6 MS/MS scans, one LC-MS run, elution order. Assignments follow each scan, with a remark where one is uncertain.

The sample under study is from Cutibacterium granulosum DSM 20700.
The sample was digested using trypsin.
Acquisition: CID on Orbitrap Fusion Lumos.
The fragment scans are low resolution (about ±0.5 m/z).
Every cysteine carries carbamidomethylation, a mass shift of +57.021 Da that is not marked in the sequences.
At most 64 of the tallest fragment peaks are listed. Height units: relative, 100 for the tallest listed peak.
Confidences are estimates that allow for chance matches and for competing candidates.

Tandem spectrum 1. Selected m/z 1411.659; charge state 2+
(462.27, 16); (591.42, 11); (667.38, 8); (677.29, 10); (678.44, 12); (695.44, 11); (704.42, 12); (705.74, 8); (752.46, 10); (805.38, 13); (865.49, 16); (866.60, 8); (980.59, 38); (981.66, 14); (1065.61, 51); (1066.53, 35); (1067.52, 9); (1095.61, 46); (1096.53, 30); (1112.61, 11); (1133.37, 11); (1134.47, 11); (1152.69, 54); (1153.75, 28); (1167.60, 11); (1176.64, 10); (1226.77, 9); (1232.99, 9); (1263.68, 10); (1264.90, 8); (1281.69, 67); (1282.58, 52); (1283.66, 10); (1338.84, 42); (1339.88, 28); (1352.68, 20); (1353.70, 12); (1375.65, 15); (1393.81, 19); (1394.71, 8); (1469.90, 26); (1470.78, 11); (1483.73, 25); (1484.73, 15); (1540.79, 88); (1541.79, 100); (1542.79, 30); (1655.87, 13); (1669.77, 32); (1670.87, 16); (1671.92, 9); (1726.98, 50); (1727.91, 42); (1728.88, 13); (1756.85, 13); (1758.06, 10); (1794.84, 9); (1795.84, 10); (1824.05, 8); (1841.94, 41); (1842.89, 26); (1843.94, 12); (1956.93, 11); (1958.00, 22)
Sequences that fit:
- ATNAISHGLDDADAMGESPYTLEVTSR at M+1	high, 98%
Explained peaks:
(462.27, 16) y4; (591.42, 11) y5; (667.38, 8) a7; (677.29, 10) unassigned; (678.44, 12) b7-17; (695.44, 11) b7; (704.42, 12) y6; (705.74, 8) unassigned; (752.46, 10) b8; (805.38, 13) unassigned; (865.49, 16) b9; (866.60, 8) b9 13C; (980.59, 38) b10; (981.66, 14) b10 13C; (1065.61, 51) y9; (1066.53, 35) y9 13C; (1067.52, 9) unassigned; (1095.61, 46) b11; (1096.53, 30) b11 13C; (1112.61, 11) unassigned; (1133.37, 11) unassigned; (1134.47, 11) unassigned; (1152.69, 54) y10; (1153.75, 28) y10 13C; (1167.60, 11) unassigned; (1176.64, 10) unassigned; (1226.77, 9) unassigned; (1232.99, 9) unassigned; (1263.68, 10) b13-18 or y11-18; (1264.90, 8) unassigned; (1281.69, 67) y11 or b13; (1282.58, 52) unassigned; (1283.66, 10) unassigned; (1338.84, 42) y12; (1339.88, 28) y12 13C; (1352.68, 20) b14; (1353.70, 12) b14 13C; (1375.65, 15) y26^2+; (1393.81, 19) unassigned; (1394.71, 8) unassigned; (1469.90, 26) y13; (1470.78, 11) y13 13C; (1483.73, 25) b15; (1484.73, 15) b15 13C; (1540.79, 88) y14; (1541.79, 100) y14 13C; (1542.79, 30) unassigned; (1655.87, 13) y15; (1669.77, 32) b17; (1670.87, 16) b17 13C; (1671.92, 9) unassigned; (1726.98, 50) y16; (1727.91, 42) y16 13C; (1728.88, 13) unassigned; (1756.85, 13) b18; (1758.06, 10) unassigned; (1794.84, 9) unassigned; (1795.84, 10) unassigned; (1824.05, 8) unassigned; (1841.94, 41) y17; (1842.89, 26) y17 13C; (1843.94, 12) unassigned; (1956.93, 11) y18; (1958.00, 22) unassigned

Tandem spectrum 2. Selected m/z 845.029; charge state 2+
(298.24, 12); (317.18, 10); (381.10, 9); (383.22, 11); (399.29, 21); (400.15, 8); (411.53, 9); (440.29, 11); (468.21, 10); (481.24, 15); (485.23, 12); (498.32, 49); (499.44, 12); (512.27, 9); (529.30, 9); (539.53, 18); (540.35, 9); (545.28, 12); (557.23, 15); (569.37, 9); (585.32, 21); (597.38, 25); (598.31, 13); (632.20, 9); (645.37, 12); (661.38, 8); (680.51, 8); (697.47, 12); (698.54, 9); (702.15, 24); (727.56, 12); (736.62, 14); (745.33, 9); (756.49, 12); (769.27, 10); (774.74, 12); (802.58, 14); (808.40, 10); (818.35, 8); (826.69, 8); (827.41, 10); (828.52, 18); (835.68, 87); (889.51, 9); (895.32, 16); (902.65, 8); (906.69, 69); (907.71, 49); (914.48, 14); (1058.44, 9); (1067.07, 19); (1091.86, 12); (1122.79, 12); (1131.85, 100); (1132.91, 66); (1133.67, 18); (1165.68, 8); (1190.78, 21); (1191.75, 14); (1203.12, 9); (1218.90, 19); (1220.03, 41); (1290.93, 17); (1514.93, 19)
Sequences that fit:
- GVELASPKPLVVPILR at M+1	high, 99%
Explained peaks:
(298.24, 12) unassigned; (317.18, 10) unassigned; (381.10, 9) unassigned; (383.22, 11) unassigned; (399.29, 21) b4; (400.15, 8) unassigned; (411.53, 9) unassigned; (440.29, 11) unassigned; (468.21, 10) unassigned; (481.24, 15) unassigned; (485.23, 12) unassigned; (498.32, 49) y4; (499.44, 12) y4 13C; (512.27, 9) unassigned; (529.30, 9) a6; (539.53, 18) unassigned; (540.35, 9) unassigned; (545.28, 12) unassigned; (557.23, 15) b6; (569.37, 9) unassigned; (585.32, 21) unassigned; (597.38, 25) y5; (598.31, 13) y5 13C; (632.20, 9) unassigned; (645.37, 12) unassigned; (661.38, 8) unassigned; (680.51, 8) unassigned; (697.47, 12) unassigned; (698.54, 9) unassigned; (702.15, 24) y13^2+; (727.56, 12) unassigned; (736.62, 14) unassigned; (745.33, 9) unassigned; (756.49, 12) unassigned; (769.27, 10) unassigned; (774.74, 12) unassigned; (802.58, 14) unassigned; (808.40, 10) unassigned; (818.35, 8) unassigned; (826.69, 8) unassigned; (827.41, 10) unassigned; (828.52, 18) unassigned; (835.68, 87) precursor-18^2+; (889.51, 9) unassigned; (895.32, 16) unassigned; (902.65, 8) unassigned; (906.69, 69) y8; (907.71, 49) y8 13C; (914.48, 14) unassigned; (1058.44, 9) unassigned; (1067.07, 19) unassigned; (1091.86, 12) unassigned; (1122.79, 12) unassigned; (1131.85, 100) y10; (1132.91, 66) y10 13C; (1133.67, 18) unassigned; (1165.68, 8) unassigned; (1190.78, 21) b12; (1191.75, 14) b12 13C; (1203.12, 9) unassigned; (1218.90, 19) y11; (1220.03, 41) unassigned; (1290.93, 17) unassigned; (1514.93, 19) unassigned

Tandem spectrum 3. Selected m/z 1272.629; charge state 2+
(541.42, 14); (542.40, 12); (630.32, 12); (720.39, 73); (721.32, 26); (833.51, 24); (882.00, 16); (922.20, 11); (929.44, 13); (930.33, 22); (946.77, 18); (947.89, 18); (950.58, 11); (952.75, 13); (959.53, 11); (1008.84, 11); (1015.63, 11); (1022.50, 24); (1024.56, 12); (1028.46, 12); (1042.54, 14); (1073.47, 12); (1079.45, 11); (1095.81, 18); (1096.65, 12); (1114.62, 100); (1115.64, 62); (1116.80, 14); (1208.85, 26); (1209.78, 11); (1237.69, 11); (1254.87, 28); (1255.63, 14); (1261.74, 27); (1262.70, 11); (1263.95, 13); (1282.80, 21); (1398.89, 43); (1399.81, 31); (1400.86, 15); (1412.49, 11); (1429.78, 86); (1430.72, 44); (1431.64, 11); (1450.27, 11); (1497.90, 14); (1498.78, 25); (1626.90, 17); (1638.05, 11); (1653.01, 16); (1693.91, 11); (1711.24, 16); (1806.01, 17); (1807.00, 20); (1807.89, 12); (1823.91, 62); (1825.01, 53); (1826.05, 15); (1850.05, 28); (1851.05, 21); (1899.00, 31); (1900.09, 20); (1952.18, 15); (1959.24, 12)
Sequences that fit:
- EEMAAIGSQEVHFPALLPSEPYK at M+1	medium, 80%
- EEMAAIGSQ[Deamidated]EVHFPALLPSEPYK	very low, 5%
Either deamidation, or the instrument picked a heavier isotope.
Explained peaks for the leading candidate:
(541.42, 14) unassigned; (542.40, 12) unassigned; (630.32, 12) unassigned; (720.39, 73) y6; (721.32, 26) y6 13C; (833.51, 24) y7; (882.00, 16) unassigned; (922.20, 11) unassigned; (929.44, 13) unassigned; (930.33, 22) unassigned; (946.77, 18) unassigned; (947.89, 18) unassigned; (950.58, 11) unassigned; (952.75, 13) unassigned; (959.53, 11) unassigned; (1008.84, 11) unassigned; (1015.63, 11) unassigned; (1022.50, 24) unassigned; (1024.56, 12) unassigned; (1028.46, 12) b10-18; (1042.54, 14) unassigned; (1073.47, 12) unassigned; (1079.45, 11) unassigned; (1095.81, 18) unassigned; (1096.65, 12) unassigned; (1114.62, 100) y10; (1115.64, 62) y10 13C; (1116.80, 14) unassigned; (1208.85, 26) unassigned; (1209.78, 11) unassigned; (1237.69, 11) unassigned; (1254.87, 28) unassigned; (1255.63, 14) unassigned; (1261.74, 27) y11; (1262.70, 11) y11 13C; (1263.95, 13) unassigned; (1282.80, 21) unassigned; (1398.89, 43) y12; (1399.81, 31) y12 13C; (1400.86, 15) unassigned; (1412.49, 11) unassigned; (1429.78, 86) b13; (1430.72, 44) b13 13C; (1431.64, 11) unassigned; (1450.27, 11) unassigned; (1497.90, 14) y13; (1498.78, 25) a14; (1626.90, 17) y14; (1638.05, 11) unassigned; (1653.01, 16) unassigned; (1693.91, 11) b16-17; (1711.24, 16) unassigned; (1806.01, 17) b17-18; (1807.00, 20) b17-18 13C; (1807.89, 12) unassigned; (1823.91, 62) b17; (1825.01, 53) b17 13C; (1826.05, 15) unassigned; (1850.05, 28) unassigned; (1851.05, 21) unassigned; (1899.00, 31) y17; (1900.09, 20) y17 13C; (1952.18, 15) unassigned; (1959.24, 12) unassigned

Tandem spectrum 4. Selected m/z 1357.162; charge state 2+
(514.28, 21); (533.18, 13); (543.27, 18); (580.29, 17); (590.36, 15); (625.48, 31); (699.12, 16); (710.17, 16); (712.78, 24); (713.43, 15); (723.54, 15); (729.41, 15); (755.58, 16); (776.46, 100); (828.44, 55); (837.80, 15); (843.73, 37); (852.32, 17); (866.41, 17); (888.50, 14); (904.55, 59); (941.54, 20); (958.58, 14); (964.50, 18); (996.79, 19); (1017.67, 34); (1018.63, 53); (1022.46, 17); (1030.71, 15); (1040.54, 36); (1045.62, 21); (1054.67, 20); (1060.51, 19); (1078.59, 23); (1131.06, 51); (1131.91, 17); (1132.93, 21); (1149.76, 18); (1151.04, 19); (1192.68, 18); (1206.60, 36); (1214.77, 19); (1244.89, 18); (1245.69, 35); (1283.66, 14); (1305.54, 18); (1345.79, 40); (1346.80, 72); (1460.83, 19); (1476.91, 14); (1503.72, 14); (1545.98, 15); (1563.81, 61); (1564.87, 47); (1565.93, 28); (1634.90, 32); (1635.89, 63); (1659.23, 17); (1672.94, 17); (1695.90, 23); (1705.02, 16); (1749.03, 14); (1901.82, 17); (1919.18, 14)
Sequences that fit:
- MFTQPMTQIASMTNLLQSGVASAER at M+1	fairly high, 95%
Explained peaks:
(514.28, 21) unassigned; (533.18, 13) unassigned; (543.27, 18) unassigned; (580.29, 17) unassigned; (590.36, 15) unassigned; (625.48, 31) unassigned; (699.12, 16) unassigned; (710.17, 16) unassigned; (712.78, 24) unassigned; (713.43, 15) unassigned; (723.54, 15) unassigned; (729.41, 15) unassigned; (755.58, 16) unassigned; (776.46, 100) y8; (828.44, 55) unassigned; (837.80, 15) unassigned; (843.73, 37) unassigned; (852.32, 17) unassigned; (866.41, 17) unassigned; (888.50, 14) unassigned; (904.55, 59) y9; (941.54, 20) unassigned; (958.58, 14) unassigned; (964.50, 18) unassigned; (996.79, 19) unassigned; (1017.67, 34) y10; (1018.63, 53) unassigned; (1022.46, 17) unassigned; (1030.71, 15) unassigned; (1040.54, 36) unassigned; (1045.62, 21) y20-18^2+; (1054.67, 20) y20^2+; (1060.51, 19) b9-18; (1078.59, 23) b9; (1131.06, 51) unassigned; (1131.91, 17) unassigned; (1132.93, 21) unassigned; (1149.76, 18) b10; (1151.04, 19) unassigned; (1192.68, 18) unassigned; (1206.60, 36) unassigned; (1214.77, 19) unassigned; (1244.89, 18) unassigned; (1245.69, 35) unassigned; (1283.66, 14) unassigned; (1305.54, 18) unassigned; (1345.79, 40) y13; (1346.80, 72) unassigned; (1460.83, 19) unassigned; (1476.91, 14) y14; (1503.72, 14) unassigned; (1545.98, 15) unassigned; (1563.81, 61) y15; (1564.87, 47) y15 13C; (1565.93, 28) unassigned; (1634.90, 32) y16; (1635.89, 63) unassigned; (1659.23, 17) unassigned; (1672.94, 17) unassigned; (1695.90, 23) b15; (1705.02, 16) unassigned; (1749.03, 14) unassigned; (1901.82, 17) unassigned; (1919.18, 14) unassigned

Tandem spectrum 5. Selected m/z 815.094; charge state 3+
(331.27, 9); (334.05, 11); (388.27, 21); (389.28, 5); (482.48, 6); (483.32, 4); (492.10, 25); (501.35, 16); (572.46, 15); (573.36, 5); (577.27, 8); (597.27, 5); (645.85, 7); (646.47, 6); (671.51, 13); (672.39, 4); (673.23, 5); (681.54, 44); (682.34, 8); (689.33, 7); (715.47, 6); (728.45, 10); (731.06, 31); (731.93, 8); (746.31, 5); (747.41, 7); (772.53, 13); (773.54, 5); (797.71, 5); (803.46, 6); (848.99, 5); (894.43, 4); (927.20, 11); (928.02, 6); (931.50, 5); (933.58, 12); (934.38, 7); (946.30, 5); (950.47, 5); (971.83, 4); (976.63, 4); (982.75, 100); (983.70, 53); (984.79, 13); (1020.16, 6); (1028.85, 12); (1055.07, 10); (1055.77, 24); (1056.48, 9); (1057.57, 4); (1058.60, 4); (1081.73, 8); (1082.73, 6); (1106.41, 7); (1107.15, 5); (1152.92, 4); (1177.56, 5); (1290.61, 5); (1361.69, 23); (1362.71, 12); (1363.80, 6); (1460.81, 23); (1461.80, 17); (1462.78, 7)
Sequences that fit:
- EVVTDAMGGAMDLAVPLTVAIGVGR at M+1	high, 99%
Explained peaks:
(331.27, 9) y3; (334.05, 11) unassigned; (388.27, 21) y4; (389.28, 5) y4 13C; (482.48, 6) unassigned; (483.32, 4) unassigned; (492.10, 25) y10^2+; (501.35, 16) y5; (572.46, 15) y6; (573.36, 5) y6 13C; (577.27, 8) unassigned; (597.27, 5) b6-18; (645.85, 7) b13^2+; (646.47, 6) unassigned; (671.51, 13) y7; (672.39, 4) unassigned; (673.23, 5) unassigned; (681.54, 44) b14^2+; (682.34, 8) unassigned; (689.33, 7) unassigned; (715.47, 6) unassigned; (728.45, 10) b7-18; (731.06, 31) b15^2+; (731.93, 8) unassigned; (746.31, 5) b7; (747.41, 7) unassigned; (772.53, 13) y8; (773.54, 5) y8 13C; (797.71, 5) unassigned; (803.46, 6) b8; (848.99, 5) y18^2+; (894.43, 4) unassigned; (927.20, 11) b19-18^2+; (928.02, 6) unassigned; (931.50, 5) b10; (933.58, 12) unassigned; (934.38, 7) unassigned; (946.30, 5) unassigned; (950.47, 5) unassigned; (971.83, 4) unassigned; (976.63, 4) unassigned; (982.75, 100) y10; (983.70, 53) y10 13C; (984.79, 13) unassigned; (1020.16, 6) unassigned; (1028.85, 12) unassigned; (1055.07, 10) unassigned; (1055.77, 24) unassigned; (1056.48, 9) b22^2+; (1057.57, 4) unassigned; (1058.60, 4) unassigned; (1081.73, 8) y11; (1082.73, 6) y11 13C; (1106.41, 7) unassigned; (1107.15, 5) unassigned; (1152.92, 4) y12; (1177.56, 5) b12; (1290.61, 5) b13; (1361.69, 23) b14; (1362.71, 12) b14 13C; (1363.80, 6) unassigned; (1460.81, 23) b15; (1461.80, 17) b15 13C; (1462.78, 7) unassigned

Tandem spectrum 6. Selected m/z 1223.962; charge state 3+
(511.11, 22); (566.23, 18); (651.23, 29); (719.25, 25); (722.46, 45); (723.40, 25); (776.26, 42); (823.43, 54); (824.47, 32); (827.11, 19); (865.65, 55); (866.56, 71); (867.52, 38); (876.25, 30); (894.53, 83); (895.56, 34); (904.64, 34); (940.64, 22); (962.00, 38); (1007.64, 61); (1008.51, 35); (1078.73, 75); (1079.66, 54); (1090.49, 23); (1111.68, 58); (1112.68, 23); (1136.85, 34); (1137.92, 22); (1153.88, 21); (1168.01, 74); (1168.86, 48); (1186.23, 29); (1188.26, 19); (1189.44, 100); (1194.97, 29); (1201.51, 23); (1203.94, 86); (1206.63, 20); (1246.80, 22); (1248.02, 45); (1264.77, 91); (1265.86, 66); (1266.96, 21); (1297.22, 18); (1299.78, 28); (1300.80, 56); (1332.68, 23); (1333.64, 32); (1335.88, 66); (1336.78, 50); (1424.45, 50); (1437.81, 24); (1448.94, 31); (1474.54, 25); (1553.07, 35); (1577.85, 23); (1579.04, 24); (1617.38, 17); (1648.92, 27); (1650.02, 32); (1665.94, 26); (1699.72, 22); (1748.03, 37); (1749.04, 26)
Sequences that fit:
- NARPIVVDATVYHN[Deamidated]AGAGDVAELAWAIATGVEYVR	low, 60%
- N[Deamidated]ARPIVVDATVYHNAGAGDVAELAWAIATGVEYVR	very low, 15%
The fragments leave the site open.
Explained peaks for the leading candidate:
(511.11, 22) unassigned; (566.23, 18) y4; (651.23, 29) unassigned; (719.25, 25) b13^2+; (722.46, 45) y6; (723.40, 25) y6 13C; (776.26, 42) unassigned; (823.43, 54) y7; (824.47, 32) y7 13C; (827.11, 19) unassigned; (865.65, 55) b8; (866.56, 71) unassigned; (867.52, 38) unassigned; (876.25, 30) b17^2+; (894.53, 83) y8; (895.56, 34) y8 13C; (904.64, 34) b18^2+; (940.64, 22) unassigned; (962.00, 38) b19^2+; (1007.64, 61) y9; (1008.51, 35) y9 13C; (1078.73, 75) y10; (1079.66, 54) y10 13C; (1090.49, 23) unassigned; (1111.68, 58) b22^2+; (1112.68, 23) unassigned; (1136.85, 34) b11; (1137.92, 22) b11 13C; (1153.88, 21) unassigned; (1168.01, 74) b23^2+; (1168.86, 48) unassigned; (1186.23, 29) y23^2+ or y34^3+; (1188.26, 19) unassigned; (1189.44, 100) unassigned; (1194.97, 29) b24-18^2+; (1201.51, 23) unassigned; (1203.94, 86) b24^2+; (1206.63, 20) unassigned; (1246.80, 22) y11-18; (1248.02, 45) unassigned; (1264.77, 91) y11; (1265.86, 66) y11 13C; (1266.96, 21) unassigned; (1297.22, 18) unassigned; (1299.78, 28) b12; (1300.80, 56) unassigned; (1332.68, 23) unassigned; (1333.64, 32) unassigned; (1335.88, 66) y12; (1336.78, 50) y12 13C; (1424.45, 50) b28^2+; (1437.81, 24) unassigned; (1448.94, 31) y13; (1474.54, 25) unassigned; (1553.07, 35) b31^2+; (1577.85, 23) y14; (1579.04, 24) y14 13C; (1617.38, 17) b32^2+; (1648.92, 27) y15; (1650.02, 32) y15 13C; (1665.94, 26) unassigned; (1699.72, 22) unassigned; (1748.03, 37) y16; (1749.04, 26) y16 13C